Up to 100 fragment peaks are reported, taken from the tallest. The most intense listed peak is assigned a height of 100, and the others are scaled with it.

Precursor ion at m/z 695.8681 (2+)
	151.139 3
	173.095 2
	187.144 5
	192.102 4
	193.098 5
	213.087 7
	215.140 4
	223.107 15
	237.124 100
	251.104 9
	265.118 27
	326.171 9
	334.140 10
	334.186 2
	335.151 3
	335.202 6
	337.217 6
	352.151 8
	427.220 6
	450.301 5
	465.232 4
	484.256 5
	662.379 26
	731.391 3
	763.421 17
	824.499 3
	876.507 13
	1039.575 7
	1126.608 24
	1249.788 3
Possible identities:
#1 TYSYLTPDLWK[Label:2H(4)] (99%)
Formula: C67H91[2H]4N13O19
Calculated monoisotopic mass: 1389.7118 Da
Explained intensity: 89%
Cleavages seen: 8 of 10
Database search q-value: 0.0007
Protein match: Small ribosomal subunit protein uS5 (RPS2, P15880)
Location: 247-257
Taxon: Homo sapiens
Precursor neutral mass: 1389.722 Da
Order not fixed by the main ion series: T1-Y2, P7-D8
Marked peaks: 151.139: y1 | 187.144: internal-LT-CO | 213.087: internal-PD | 215.140: internal-LT | 223.107: internal-YS-CO | 237.124: a2 | 251.104: internal-YS | 265.118: b2 | 326.171: internal-PDL | 334.140: b3-H2O | 337.217: y2 | 352.151: b3 | 427.220: internal-LTPD | 450.301: y3 | 465.232: internal-SYLT | 662.379: y5 | 763.421: y6 | 876.507: y7 | 1039.575: y8 | 1126.608: y9

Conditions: The biological source of the sample is Homo sapiens. The sample: strain: HAP1; material: cells; dose: 5 µM; time: 4 hours; extract: diGly (ubiquitin remnant) peptide enrichment. Digestion protease: trypsin. The instrument in this experiment was Q Exactive Plus; ions were fragmented by HCD.